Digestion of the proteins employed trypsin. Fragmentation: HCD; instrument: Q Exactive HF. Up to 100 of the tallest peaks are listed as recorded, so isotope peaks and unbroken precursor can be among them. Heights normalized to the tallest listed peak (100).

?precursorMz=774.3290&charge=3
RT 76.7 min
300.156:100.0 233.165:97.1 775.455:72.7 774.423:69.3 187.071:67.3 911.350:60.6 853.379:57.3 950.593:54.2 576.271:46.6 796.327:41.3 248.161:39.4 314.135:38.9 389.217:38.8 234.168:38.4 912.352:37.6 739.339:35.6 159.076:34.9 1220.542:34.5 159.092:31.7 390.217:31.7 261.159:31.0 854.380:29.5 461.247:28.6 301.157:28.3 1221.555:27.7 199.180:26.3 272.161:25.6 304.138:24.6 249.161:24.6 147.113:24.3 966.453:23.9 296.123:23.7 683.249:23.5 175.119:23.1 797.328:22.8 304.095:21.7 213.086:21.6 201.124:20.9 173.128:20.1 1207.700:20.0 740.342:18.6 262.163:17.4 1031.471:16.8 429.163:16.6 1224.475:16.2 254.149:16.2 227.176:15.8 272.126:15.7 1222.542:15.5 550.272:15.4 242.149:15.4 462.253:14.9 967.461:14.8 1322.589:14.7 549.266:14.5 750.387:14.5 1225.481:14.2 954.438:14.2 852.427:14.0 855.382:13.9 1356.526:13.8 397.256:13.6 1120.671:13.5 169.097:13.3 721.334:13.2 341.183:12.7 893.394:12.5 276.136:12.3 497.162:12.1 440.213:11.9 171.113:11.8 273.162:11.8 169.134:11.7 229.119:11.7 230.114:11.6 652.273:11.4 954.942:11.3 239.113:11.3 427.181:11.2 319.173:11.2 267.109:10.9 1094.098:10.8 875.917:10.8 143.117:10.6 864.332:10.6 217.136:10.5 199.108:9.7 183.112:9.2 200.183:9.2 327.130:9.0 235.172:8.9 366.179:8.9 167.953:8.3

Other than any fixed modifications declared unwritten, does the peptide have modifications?
No, there is none to report.

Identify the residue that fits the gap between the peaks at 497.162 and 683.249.
For a gap of 186.087, the match is tryptophan (W), with residue mass 186.079.

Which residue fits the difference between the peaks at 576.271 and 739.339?
The two peaks differ by 163.068; this matches tyrosine (Y), residue mass 163.063.

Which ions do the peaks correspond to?
175.119 y1+ +R, 319.173 y3+ +SG, 461.247 y5+ +AA, 576.271 y6+ +D, 739.339 y7+ +Y, 853.379 y8+ +N, 966.453 y9+ +L, 549.266 y10++ +M, 497.162 b4+, 683.249 b5+ +W, 796.327 b6+ +I, 911.350 b7+ +D, 1224.475 b10+ +PTD, 721.334 y7-H2O+, 230.114 internal-AAS, 296.123 internal-DPT-H2O, 314.135 internal-DPT, 429.163 internal-DPTD, 159.092 immonium W, 462.253 y5+ 13C, 740.342 y7+ 13C, 797.328 b6+ 13C, 854.380 y8+ 13C, 855.382 y8+ 13C2, 912.352 b7+ 13C, 967.461 y9+ 13C, 1225.481 b10+ 13C

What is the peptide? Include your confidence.
  HDDEWIDPTDMLNYDAASGR | 99%

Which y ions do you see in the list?
y1, y3, y5, y6, y7, y8, y9 and y10.

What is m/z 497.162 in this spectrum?
m/z 497.162 is b4+: the first 4 residues (HDDE), charge 1+.

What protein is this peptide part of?
Chloride channel CLIC-like protein 1 (CLCC1, Q1LZF8), residues 19 to 38.